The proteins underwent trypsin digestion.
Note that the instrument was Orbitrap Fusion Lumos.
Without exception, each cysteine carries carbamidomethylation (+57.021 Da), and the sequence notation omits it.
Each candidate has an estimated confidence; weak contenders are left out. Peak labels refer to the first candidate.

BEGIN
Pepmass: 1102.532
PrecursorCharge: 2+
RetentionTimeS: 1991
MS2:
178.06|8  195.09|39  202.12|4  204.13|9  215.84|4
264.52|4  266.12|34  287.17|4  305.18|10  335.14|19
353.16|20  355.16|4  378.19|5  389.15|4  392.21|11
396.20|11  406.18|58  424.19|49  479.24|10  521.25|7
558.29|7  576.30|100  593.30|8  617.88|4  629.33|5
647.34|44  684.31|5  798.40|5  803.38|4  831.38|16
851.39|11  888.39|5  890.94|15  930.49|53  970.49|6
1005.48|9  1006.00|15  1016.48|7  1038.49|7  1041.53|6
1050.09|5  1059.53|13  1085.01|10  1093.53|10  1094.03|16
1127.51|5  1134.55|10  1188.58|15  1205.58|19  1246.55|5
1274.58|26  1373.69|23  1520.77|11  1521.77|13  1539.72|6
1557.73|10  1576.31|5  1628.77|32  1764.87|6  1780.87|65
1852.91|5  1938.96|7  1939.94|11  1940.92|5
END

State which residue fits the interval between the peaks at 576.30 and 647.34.
That is a gap of 71.04, so it matches alanine (A) (residue mass 71.04).

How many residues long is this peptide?
The peptide is 22 residues long.

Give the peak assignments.
ion	m/z
b2	195.09
y2	204.13
b3	266.12
y3-H2O	287.17
y3	305.18
b4-H2O	335.14
b4	353.16
y4	392.21
a5	396.20
b5-H2O	406.18
b5	424.19
y5	479.24
b6	521.25
y6-H2O	558.29
y6	576.30
y7-H2O	629.33
y7	647.34
b7	684.31
a8	803.38
b8	831.38
b9	888.39
y17²⁺	890.94
y10	930.49
y20²⁺	1005.48
b10	1016.48
y11-H2O	1041.53
y11	1059.53
p-H2O²⁺	1093.53
p-NH3²⁺	1094.03
b11-H2O	1127.51
y12	1188.58
b12	1274.58
y14	1373.69
y15	1520.77
y15 iso1	1521.77
b15-H2O	1539.72
b15	1557.73
b16	1628.77
y17	1780.87
y19	1938.96

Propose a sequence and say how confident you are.
GHASAPYFGKEEPSVAPSSTGK (confidence 99%)

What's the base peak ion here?
The peak at m/z 576.30 is the ion y6, which here means the last 6 residues (PSSTGK), charge 1+.

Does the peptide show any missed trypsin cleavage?
1, C-terminal to K10.